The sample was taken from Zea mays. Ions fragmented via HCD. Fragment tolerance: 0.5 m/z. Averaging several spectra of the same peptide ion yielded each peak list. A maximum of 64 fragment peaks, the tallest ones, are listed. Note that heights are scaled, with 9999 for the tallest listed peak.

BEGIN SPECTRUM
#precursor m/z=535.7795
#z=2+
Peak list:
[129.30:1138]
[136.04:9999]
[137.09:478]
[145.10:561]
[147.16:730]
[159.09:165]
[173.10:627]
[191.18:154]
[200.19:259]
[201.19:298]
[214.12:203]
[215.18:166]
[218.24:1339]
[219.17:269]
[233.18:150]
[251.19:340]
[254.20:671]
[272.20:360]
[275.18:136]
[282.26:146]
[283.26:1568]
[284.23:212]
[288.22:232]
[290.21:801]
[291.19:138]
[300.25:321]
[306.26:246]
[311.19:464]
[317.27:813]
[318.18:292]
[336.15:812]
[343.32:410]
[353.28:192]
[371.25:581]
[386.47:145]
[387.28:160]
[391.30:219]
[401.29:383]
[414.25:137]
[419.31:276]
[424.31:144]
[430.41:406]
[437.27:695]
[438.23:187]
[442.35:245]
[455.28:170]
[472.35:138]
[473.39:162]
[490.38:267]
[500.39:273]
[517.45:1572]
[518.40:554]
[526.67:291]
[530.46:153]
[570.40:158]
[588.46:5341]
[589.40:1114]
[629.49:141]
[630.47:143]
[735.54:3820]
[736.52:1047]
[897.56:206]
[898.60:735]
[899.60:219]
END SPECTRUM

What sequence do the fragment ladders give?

The neutral mass is 1069.544 Da for the 2+ precursor at m/z 535.7795.

y-ion ladder, read starting at the C-terminus, from H2O plus a proton (19.018):
y1 147.16: +128.14 = K/Q
y2 218.24: +71.08 = A
y3 317.27: +99.03 = V
y4 430.41: +113.14 = L/I
y5 517.45: +87.04 = S
y6 588.46: +71.01 = A
y7 735.54: +147.08 = F
y8 898.60: +163.06 = Y
MH+ - last y ion: 171.95 = perhaps A + T, or D + G (order unknown)

From the N-terminus, the b series, with one proton (1.007) as its origin:
b2 173.10: +172.09 = perhaps A + T, or D + G (order unknown)
b3 336.15: +163.05 = Y

From these steps alone: (172.09 Da)YFASLVA(K/Q). L stands for leucine or isoleucine, which have the same mass.

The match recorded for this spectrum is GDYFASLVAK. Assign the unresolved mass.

172.09 = GD (calculated 172.048)
The whole peptide comes to 1069.544 Da, against 1069.544 measured.

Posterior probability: 99%
Assigned peaks:
y_1-H2O 129.30
imm Y 136.04
a_2 145.10
y_1 147.16
b_2 173.10
y_2-H2O 200.19
y_2-NH3 201.19
y_2 218.24
y_3-NH3 300.25
y_3 317.27
b_3 336.15
y_4 430.41
y_5-NH3 500.39
y_5 517.45
y_5 iso1 518.40
y_6 588.46
y_6 iso1 589.40
y_7 735.54
y_7 iso1 736.52
y_8 898.60
y_8 iso1 899.60